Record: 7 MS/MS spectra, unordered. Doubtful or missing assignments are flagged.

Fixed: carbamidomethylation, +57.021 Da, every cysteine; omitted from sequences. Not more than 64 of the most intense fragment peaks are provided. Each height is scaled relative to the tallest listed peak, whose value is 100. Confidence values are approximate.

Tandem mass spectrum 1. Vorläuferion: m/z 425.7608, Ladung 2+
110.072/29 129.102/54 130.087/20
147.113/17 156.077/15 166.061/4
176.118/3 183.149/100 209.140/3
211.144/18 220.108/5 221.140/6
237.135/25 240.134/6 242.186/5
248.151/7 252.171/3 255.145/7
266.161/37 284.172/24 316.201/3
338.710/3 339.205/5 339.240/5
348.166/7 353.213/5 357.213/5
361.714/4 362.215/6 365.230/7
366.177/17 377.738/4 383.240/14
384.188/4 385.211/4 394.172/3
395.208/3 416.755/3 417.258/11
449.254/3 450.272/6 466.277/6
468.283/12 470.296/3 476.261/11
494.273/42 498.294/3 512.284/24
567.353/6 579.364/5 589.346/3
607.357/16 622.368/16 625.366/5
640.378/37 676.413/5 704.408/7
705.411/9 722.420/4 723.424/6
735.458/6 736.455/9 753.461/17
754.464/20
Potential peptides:
1. PLKEVHK | firm
Elemental formula: C39H67N11O10
Cleavages seen: 6 of 6
Protein: Pleckstrin homology domain-containing family A member 1 (PLEKHA1, Q9HB21)
Position in protein: 236-242
Assignments: 147.113 is y1 | 284.172 is y2 | 383.240 is y3 | 512.284 is y4 | 640.378 is y5 | 753.461 is y6 | 211.144 is b2 | 339.240 is b3 | 468.283 is b4 | 567.353 is b5 | 704.408 is b6 | 129.102 is y1-H2O | 130.087 is y1-NH3 | 266.161 is y2-H2O | 365.230 is y3-H2O | 494.273 is y4-H2O | 622.368 is y5-H2O | 735.458 is y6-H2O | 450.272 is b4-H2O | 183.149 is a2 | 676.413 is a6 | 416.755 is parent-H2O 2+ | 209.140 is int VH-CO | 237.135 is int VH | 242.186 is int LK | 339.205 is int KEV-H2O | 348.166 is int EVH-H2O | 357.213 is int KEV | 366.177 is int EVH | 470.296 is int LKEV | 110.072 is immonium H

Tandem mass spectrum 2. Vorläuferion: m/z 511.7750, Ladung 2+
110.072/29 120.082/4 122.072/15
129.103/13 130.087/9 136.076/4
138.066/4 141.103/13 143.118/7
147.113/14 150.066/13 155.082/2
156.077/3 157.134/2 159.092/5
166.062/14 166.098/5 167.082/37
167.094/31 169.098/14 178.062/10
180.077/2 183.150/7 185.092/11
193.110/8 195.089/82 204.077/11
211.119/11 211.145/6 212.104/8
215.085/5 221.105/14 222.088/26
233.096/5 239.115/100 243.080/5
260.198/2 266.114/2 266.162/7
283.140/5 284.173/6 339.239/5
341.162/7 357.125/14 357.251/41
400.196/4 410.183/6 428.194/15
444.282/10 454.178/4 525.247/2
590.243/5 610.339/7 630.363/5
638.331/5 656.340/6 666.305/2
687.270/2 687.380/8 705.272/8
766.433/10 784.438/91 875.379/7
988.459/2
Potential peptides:
1. THPGWSPLK | firm
Elemental formula: C48H71N13O12
Cleavages seen: 7 of 8
Protein: U4/U6 small nuclear ribonucleoprotein Prp4 (PRPF4, O43172)
Position in protein: 478-486
Assignments: 147.113 is y1 | 260.198 is y2 | 357.251 is y3 | 444.282 is y4 | 630.363 is y5 | 687.380 is y6 | 784.438 is y7 | 239.115 is b2 | 666.305 is b6 | 129.103 is y1-H2O | 130.087 is y1-NH3 | 339.239 is y3-H2O | 766.433 is y7-H2O | 221.105 is b2-H2O | 211.119 is a2 | 155.082 is int PG | 167.082 is int SP-H2O | 183.150 is int PL-CO | 185.092 is int SP | 211.145 is int PL | 341.162 is int PGW | 428.194 is int PGWS | 525.247 is int PGWSP | 638.331 is int PGWSPL | 110.072 is immonium H | 159.092 is immonium W

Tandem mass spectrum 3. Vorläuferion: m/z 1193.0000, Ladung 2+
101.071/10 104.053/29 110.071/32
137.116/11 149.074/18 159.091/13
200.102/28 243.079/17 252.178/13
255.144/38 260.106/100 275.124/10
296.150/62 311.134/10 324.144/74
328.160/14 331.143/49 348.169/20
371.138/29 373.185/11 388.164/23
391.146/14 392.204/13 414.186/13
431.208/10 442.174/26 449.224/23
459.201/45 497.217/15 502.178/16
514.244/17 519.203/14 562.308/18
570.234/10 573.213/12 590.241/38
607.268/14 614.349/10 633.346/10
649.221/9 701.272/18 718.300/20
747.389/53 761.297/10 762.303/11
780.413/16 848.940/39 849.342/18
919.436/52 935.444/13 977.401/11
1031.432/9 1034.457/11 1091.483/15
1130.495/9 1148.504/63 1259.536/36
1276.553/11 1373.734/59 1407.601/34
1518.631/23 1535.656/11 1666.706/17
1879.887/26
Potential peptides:
1. MQAQMQMQMQGGDGDGGALGHHV with an M+1 precursor | good
Elemental formula: C94H150N32O33S4
Cleavages seen: 18 of 22
Protein: Septin-2 (SEPTIN2, Q15019)
Position in protein: 339-361
Assignments: 255.144 is y2 | 392.204 is y3 | 449.224 is y4 | 562.308 is y5 | 633.346 is y6 | 747.389 is y8 | 919.436 is y10 | 1034.457 is y11 | 1091.483 is y12 | 1148.504 is y13 | 1276.553 is y14 | 1407.601 is y15 | 1535.656 is y16 | 1666.706 is y17 | 260.106 is b2 | 331.143 is b3 | 459.201 is b4 | 590.241 is b5 | 718.300 is b6 | 849.342 is b7 | 977.401 is b8 | 1130.495 is y13-H2O | 1259.536 is y14-NH3 | 1518.631 is y16-NH3 | 243.079 is b2-NH3 | 442.174 is b4-NH3 | 573.213 is b5-NH3 | 701.272 is b6-NH3 | 431.208 is a4 | 200.102 is int QA | 275.124 is int HH | 328.160 is int QAQ | 388.164 is int QMQ | 391.146 is int MQM | 519.203 is int QMQM | 101.071 is immonium Q | 104.053 is immonium M | 110.071 is immonium H

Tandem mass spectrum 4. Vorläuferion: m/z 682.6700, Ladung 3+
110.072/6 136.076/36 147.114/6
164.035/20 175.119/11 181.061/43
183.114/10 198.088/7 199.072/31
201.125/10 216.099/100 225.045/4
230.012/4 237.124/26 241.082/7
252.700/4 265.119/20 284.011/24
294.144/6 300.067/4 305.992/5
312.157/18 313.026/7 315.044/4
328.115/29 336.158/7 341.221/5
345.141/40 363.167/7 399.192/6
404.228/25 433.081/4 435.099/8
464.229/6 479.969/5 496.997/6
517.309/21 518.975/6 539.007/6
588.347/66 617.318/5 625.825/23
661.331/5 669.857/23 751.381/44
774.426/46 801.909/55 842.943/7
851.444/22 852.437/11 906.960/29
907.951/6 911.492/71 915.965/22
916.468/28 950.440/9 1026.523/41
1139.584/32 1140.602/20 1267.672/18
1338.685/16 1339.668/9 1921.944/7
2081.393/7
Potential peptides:
1. SQEVTYAQLDHWALTQR | good
Elemental formula: C90H136N26O29
Cleavages seen: 14 of 16
Protein: Leukocyte-associated immunoglobulin-like receptor 1 (LAIR1, Q6GTX8)
Position in protein: 246-262
Assignments: 175.119 is y1 | 404.228 is y3 | 517.309 is y4 | 588.347 is y5 | 774.426 is y6 | 911.492 is y7 | 1026.523 is y8 | 1139.584 is y9 | 1267.672 is y10 | 1338.685 is y11 | 669.857 is y11 2+ | 751.381 is y12 2+ | 801.909 is y13 2+ | 851.444 is y14 2+ | 915.965 is y15 2+ | 216.099 is b2 | 345.141 is b3 | 625.825 is y10-NH3 2+ | 661.331 is y11-NH3 2+ | 906.960 is y15-H2O 2+ | 198.088 is b2-H2O | 199.072 is b2-NH3 | 328.115 is b3-NH3 | 183.114 is int VT-H2O | 201.125 is int VT | 237.124 is int TY-CO | 265.119 is int TY | 336.158 is int TYA | 363.167 is int YAQ | 110.072 is immonium H | 136.076 is immonium Y | 916.468 is y15 2+ 13C

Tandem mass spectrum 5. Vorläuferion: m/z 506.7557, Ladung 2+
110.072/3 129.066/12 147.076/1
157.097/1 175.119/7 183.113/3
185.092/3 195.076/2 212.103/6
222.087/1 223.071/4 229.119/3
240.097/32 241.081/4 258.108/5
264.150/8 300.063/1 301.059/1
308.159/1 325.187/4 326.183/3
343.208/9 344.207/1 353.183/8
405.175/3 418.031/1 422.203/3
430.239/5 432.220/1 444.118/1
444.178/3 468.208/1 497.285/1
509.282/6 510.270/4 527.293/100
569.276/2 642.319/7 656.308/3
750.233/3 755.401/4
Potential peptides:
1. QQ[+0.9840]LDPSPAR | tentative
2. Q[+0.9840]QLDPSPAR | tentative
Protein: Kinetochore-associated protein DSN1 homolog (DSN1, Q9H410)
Position in protein: 326-334
Assignments under the best match: 175.119 is y1 | 343.208 is y3 | 430.239 is y4 | 527.293 is y5 | 264.150 is y5 2+ | 642.319 is y6 | 755.401 is y7 | 258.108 is b2 | 326.183 is y3-NH3 | 509.282 is y5-H2O | 510.270 is y5-NH3 | 240.097 is b2-H2O | 241.081 is b2-NH3 | 353.183 is b3-H2O | 468.208 is b4-H2O | 157.097 is int PS-CO | 185.092 is int PS | 229.119 is int LD

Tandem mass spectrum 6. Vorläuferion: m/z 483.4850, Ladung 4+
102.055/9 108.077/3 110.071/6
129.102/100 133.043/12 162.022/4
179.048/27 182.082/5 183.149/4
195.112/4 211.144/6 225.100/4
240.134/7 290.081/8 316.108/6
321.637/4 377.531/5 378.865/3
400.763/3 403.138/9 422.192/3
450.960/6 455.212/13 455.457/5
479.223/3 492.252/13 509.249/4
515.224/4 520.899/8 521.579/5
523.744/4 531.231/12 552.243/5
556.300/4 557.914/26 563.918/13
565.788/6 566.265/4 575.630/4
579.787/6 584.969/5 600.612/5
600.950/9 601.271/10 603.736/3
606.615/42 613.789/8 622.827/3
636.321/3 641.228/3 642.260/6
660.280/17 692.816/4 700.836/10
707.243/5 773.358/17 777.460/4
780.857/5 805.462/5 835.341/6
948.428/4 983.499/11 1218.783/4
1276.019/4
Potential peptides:
1. LKECCEKPLLEKSHC | firm
Elemental formula: C80H135N23O26S3
Cleavages seen: 11 of 14
Protein: Albumin (ALB, P02768)
Position in protein: 299-313
Assignments: 179.048 is y1 | 316.108 is y2 | 403.138 is y3 | 531.231 is y4 | 660.280 is y5 | 773.358 is y6 | 983.499 is y8 | 492.252 is y8 2+ | 556.300 is y9 2+ | 780.857 is y12 2+ | 520.899 is y12 3+ | 563.918 is y13 3+ | 606.615 is y14 3+ | 455.212 is y14 4+ | 948.428 is b7 | 579.787 is b9 2+ | 636.321 is b10 2+ | 584.969 is b14 3+ | 642.260 is y5-H2O | 321.637 is y5-H2O 2+ | 479.223 is parent-NH3 4+ | 183.149 is int PL-CO | 211.144 is int PL | 225.100 is int SH | 290.081 is int EC | 515.224 is int CEKP | 102.055 is immonium E | 110.071 is immonium H | 133.043 is immonium C(cam)

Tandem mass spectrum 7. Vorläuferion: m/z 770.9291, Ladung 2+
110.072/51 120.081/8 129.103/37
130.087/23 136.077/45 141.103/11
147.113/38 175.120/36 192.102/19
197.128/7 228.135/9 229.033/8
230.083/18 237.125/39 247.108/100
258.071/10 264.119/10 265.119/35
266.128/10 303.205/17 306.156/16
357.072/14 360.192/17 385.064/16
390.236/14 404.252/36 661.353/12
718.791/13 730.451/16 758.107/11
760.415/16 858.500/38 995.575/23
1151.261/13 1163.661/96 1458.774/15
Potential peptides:
1. YTIPAHQNLVTGVK | firm
Elemental formula: C70H113N19O20
Cleavages seen: 8 of 13
Protein: U4/U6 small nuclear ribonucleoprotein Prp4 (PRPF4, O43172)
Position in protein: 443-456
Assignments: 147.113 is y1 | 303.205 is y3 | 404.252 is y4 | 730.451 is y7 | 858.500 is y8 | 995.575 is y9 | 1163.661 is y11 | 265.119 is b2 | 129.103 is y1-H2O | 130.087 is y1-NH3 | 247.108 is b2-H2O | 360.192 is b3-H2O | 237.125 is a2 | 228.135 is int NL | 266.128 is int HQ | 306.156 is int PAH | 110.072 is immonium H | 136.077 is immonium Y

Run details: The sample was taken from Homo sapiens. Precursors were fragmented using HCD.